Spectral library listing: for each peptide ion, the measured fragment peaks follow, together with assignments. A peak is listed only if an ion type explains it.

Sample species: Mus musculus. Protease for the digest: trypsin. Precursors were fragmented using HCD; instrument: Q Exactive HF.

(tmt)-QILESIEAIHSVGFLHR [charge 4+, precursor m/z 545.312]
  m=120.081;h=4 = imm(F)
  m=158.092;h=4 = y1-NH3
  m=173.092;h=4 = int. EA-CO
  m=173.129;h=29 = int. SI-CO
  m=175.119;h=28 = y1
  m=183.077;h=3 = int. EA-H2O
  m=199.072;h=6 = int. ES-H2O
  m=201.087;h=6 = int. EA
  m=201.124;h=11 = int. SI
  m=215.139;h=5 = int. LE-CO
  m=217.082;h=4 = int. ES
  m=223.155;h=4 = int. IH-CO
  m=225.098;h=11 = int. HS
  m=230.170;h=19 = cleaved tag
  m=243.134;h=11 = int. LE
  m=251.150;h=7 = int. IH
  m=295.151;h=8 = y2-NH3
  m=312.155;h=7 = int. LES-H2O
  m=312.178;h=9 = y2
  m=314.171;h=4 = int. IEA
  m=330.166;h=10 = int. LES
  m=330.233;h=20 = a1
  m=358.228;h=100 = b1
  m=401.203;h=4 = int. SIEA
  m=425.262;h=5 = y3
  m=443.318;h=16 = a2
  m=467.754;h=6 = y8-H2O²⁺
  m=471.313;h=86 = b2
  m=476.759;h=6 = y8²⁺
  m=556.402;h=3 = a3
  m=572.331;h=3 = y4
  m=584.397;h=26 = b3
  m=612.325;h=3 = y5-NH3
  m=629.352;h=20 = y5
  m=685.444;h=3 = a4
  m=713.440;h=15 = b4
  m=728.420;h=15 = y6
  m=782.462;h=7 = b5-H2O
  m=798.422;h=3 = y7-NH3
  m=800.472;h=8 = b5
  m=815.452;h=40 = y7
  m=935.485;h=3 = y8-NH3
  m=952.512;h=25 = y8
  m=1065.594;h=5 = y9
  m=1136.632;h=3 = y10
Estimated confidence: almost certain, 99%